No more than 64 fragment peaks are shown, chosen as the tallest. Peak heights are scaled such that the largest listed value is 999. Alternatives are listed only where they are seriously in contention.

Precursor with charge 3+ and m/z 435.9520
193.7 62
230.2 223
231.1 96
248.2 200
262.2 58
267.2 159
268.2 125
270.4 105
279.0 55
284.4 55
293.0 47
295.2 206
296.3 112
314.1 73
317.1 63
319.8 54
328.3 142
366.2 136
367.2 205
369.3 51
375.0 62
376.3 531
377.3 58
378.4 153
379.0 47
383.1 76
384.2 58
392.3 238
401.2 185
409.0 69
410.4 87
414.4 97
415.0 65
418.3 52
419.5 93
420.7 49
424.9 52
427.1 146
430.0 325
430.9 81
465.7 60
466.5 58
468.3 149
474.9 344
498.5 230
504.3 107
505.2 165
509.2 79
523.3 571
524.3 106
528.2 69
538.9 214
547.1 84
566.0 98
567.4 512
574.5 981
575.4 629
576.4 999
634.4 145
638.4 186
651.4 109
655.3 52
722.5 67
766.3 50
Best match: (+229.16)-RVVAQFK(+229.16), probability 98%
Formula: C55[13C]8H106N14[15N]2O13 | Monoisotopic mass: 1304.8334 Da | Precursor error: +0.6 ppm | Intensity explained: 28% | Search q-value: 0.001 | Source protein: V-type proton ATPase subunit C (PAPYR_2569, A0ABQ8USQ3) | Organism: Paratrimastix pyriformis
Assignments:
193.7 62 ?
230.2 223 ?
231.1 96 ?
248.2 200 ?
262.2 58 ?
267.2 159 ?
268.2 125 ?
270.4 105 ?
279.0 55 ?
284.4 55 ?
293.0 47 ?
295.2 206 ?
296.3 112 ?
314.1 73 ?
317.1 63 ?
319.8 54 ?
328.3 142 b(4)++
366.2 136 ?
367.2 205 ?
369.3 51 ?
375.0 62 ?
376.3 531 y(1)
377.3 58 y(1) isotope
378.4 153 ?
379.0 47 ?
383.1 76 ?
384.2 58 ?
392.3 238 b(5)++
401.2 185 ?
409.0 69 ?
410.4 87 ?
414.4 97 ?
415.0 65 ?
418.3 52 ?
419.5 93 ?
420.7 49 ?
424.9 52 ?
427.1 146 ?
430.0 325 prec-H2O+++
430.9 81 ?
465.7 60 ?
466.5 58 ?
468.3 149 b(2)-NH3
474.9 344 ?
498.5 230 ?
504.3 107 ?
505.2 165 ?
509.2 79 ?
523.3 571 y(2)
524.3 106 y(2) isotope
528.2 69 ?
538.9 214 ?
547.1 84 ?
566.0 98 ?
567.4 512 b(3)-NH3
574.5 981 ?
575.4 629 ?
576.4 999 ?
634.4 145 y(3)-NH3
638.4 186 ?
651.4 109 y(3)
655.3 52 b(4)
722.5 67 y(4)
766.3 50 ?

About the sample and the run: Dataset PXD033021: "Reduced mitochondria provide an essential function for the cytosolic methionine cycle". Species sampled: Paratrimastix pyriformis. The sample: material: cells; tmt channels: differential centrifugation subcellular fractions (LOPIT). The proteins were cleaved with trypsin. The peptide ions were fragmented by CID; the mass spectrometer was Orbitrap Fusion. Fragment m/z values are accurate only to about 0.5.